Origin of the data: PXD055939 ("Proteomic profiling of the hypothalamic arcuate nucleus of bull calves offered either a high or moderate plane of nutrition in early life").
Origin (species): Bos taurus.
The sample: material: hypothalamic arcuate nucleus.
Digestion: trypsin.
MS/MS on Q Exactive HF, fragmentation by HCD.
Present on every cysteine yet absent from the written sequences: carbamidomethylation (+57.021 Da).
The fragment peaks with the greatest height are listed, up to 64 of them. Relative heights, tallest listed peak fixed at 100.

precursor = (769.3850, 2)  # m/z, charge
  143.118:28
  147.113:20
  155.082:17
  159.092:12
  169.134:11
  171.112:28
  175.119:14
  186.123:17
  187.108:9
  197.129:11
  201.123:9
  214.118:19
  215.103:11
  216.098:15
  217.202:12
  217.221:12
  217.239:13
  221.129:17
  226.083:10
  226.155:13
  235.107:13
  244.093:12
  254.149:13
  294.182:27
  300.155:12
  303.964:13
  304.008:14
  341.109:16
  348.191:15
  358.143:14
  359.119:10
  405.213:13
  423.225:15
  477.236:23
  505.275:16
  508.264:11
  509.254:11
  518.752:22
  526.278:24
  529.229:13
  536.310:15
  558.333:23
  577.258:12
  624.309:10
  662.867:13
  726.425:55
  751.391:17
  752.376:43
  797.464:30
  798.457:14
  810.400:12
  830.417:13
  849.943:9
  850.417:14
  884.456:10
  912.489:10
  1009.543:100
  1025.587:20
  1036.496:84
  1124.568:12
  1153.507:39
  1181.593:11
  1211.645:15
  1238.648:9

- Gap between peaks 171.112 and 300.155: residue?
  Gap of 129.043 observed, consistent with residue mass 129.043 for glutamate (E).

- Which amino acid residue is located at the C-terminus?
  Arginine, i.e. R.

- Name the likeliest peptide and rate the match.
  - GLENDPDAPAAQLAR (0.99)

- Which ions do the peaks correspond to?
  a2: 143.118
b2: 171.112
y1: 175.119
b3: 300.155
int(END-H2O): 341.109
int(END): 359.119
y10 2+: 505.275
b5: 529.229
y5: 558.333
y7: 726.425
y8: 797.464
y9: 912.489
y10: 1009.543
y11: 1124.568